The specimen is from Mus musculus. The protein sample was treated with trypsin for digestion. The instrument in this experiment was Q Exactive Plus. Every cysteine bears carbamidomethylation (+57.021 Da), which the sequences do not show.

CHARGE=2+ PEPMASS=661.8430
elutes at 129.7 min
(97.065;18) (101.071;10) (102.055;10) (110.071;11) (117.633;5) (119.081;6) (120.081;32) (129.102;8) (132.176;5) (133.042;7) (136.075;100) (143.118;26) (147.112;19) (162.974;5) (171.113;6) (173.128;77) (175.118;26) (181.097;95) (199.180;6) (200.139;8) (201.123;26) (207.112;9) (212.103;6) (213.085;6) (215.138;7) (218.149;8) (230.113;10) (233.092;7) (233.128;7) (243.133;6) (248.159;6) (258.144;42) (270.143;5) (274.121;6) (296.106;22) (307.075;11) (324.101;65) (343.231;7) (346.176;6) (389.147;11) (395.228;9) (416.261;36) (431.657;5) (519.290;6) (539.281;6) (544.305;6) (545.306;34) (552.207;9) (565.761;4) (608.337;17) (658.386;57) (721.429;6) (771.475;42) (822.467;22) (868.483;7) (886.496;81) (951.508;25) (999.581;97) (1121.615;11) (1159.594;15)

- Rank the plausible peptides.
  YCLDIIEGALR, firm, 99%

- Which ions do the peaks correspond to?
  102.06 [imm(E)], 133.04 [imm(C(cam))], 136.08 [imm(Y)], 175.12 [y1], 215.14 [int IE-CO], 243.13 [int IE], 274.12 [int CL], 296.11 [a2], 324.10 [b2], 389.15 [int CLD], 416.26 [y4], 545.31 [y5], 552.21 [b4], 658.39 [y6], 771.48 [y7], 868.48 [y8-H2O], 886.50 [y8], 999.58 [y9]

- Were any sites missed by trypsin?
  None were missed.

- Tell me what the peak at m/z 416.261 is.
  mz=416.261; ion=y4; description=the last 4 residues (GALR), charge 1+